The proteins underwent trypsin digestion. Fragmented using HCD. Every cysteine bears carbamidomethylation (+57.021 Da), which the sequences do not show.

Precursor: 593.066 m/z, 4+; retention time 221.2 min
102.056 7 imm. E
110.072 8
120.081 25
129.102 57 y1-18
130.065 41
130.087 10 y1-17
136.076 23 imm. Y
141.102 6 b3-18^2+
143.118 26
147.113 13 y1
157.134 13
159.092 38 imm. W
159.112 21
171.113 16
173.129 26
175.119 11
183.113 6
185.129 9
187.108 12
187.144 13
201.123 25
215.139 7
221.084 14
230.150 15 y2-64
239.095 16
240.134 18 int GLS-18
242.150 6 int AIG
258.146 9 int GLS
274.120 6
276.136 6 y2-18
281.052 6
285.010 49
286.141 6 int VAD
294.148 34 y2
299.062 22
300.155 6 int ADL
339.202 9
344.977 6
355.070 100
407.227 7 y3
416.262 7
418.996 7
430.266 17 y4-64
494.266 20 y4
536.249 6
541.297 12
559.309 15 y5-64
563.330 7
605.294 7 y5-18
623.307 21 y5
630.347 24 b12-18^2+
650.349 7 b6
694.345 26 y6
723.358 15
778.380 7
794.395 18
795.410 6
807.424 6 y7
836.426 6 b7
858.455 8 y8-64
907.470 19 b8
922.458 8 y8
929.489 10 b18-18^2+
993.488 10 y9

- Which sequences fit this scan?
  LKGYTSWAIGLSVADLAESIM[Oxidation]K
Certainty: confident
Could also be: -